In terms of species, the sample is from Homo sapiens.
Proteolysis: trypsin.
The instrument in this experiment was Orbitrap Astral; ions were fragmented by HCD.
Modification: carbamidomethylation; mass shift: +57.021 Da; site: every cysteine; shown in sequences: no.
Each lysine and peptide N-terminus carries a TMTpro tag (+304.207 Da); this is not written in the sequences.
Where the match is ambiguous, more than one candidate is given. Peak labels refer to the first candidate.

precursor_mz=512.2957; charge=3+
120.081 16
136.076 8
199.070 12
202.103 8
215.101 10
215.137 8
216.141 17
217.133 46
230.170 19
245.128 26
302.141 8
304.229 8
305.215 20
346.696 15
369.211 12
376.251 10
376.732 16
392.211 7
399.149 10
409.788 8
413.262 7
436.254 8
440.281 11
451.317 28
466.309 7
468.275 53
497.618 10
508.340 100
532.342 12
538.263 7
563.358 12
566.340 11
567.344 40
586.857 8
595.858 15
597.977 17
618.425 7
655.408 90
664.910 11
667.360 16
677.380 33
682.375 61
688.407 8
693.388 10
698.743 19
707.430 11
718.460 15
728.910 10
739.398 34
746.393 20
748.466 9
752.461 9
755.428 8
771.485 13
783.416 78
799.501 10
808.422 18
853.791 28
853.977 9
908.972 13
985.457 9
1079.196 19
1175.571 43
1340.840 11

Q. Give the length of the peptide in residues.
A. It contains 8 residues.

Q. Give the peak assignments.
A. y1+ (451.317), y2+ (508.340), y3+ (655.408), y4+ (752.461), y4++ (376.732), b1+ (468.275), b2+ (567.344), b3+ (682.375), b4+ (783.416), a1+ (440.281), internal VD (215.101), internal PF-CO (217.133), internal PF (245.128), immonium F (120.081), immonium Y (136.076), intact tag (305.215)

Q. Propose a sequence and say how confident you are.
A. YVDTPFGK (0.99)

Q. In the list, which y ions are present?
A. y1, y2, y3 and y4.